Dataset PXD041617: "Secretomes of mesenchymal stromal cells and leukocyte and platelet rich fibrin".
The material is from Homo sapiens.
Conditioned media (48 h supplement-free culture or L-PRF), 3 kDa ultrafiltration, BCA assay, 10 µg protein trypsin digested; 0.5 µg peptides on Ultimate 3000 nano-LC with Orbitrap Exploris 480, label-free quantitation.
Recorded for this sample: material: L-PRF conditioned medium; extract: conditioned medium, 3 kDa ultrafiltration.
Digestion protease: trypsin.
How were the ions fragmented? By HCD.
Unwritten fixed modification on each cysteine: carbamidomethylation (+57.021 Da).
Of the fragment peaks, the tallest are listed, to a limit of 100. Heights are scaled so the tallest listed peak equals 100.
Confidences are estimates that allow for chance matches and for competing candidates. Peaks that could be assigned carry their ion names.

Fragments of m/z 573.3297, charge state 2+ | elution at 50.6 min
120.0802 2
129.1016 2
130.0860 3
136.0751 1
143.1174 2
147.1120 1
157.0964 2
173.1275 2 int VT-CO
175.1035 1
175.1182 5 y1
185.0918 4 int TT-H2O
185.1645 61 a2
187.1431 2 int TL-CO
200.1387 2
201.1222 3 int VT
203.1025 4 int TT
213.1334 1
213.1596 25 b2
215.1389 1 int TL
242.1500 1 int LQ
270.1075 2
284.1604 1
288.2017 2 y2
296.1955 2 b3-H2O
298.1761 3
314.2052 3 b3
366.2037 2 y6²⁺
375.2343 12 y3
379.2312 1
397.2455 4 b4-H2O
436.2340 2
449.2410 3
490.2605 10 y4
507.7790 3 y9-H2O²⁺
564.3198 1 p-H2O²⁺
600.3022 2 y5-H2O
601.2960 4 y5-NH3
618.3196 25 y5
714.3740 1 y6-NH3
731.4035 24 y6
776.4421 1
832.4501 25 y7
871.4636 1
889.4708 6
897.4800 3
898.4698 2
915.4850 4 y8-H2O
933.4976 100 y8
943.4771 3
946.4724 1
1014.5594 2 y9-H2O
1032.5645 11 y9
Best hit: IVTTLQDSIR, almost certain
Modified residues: none
Formula: C49H88N14O17
Precursor error: -0.3 ppm
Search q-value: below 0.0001
Protein: Thrombospondin-1 (THBS1, P07996)
Protein positions: 290-299
Taxon: Homo sapiens
Termini: one end was not made by the enzyme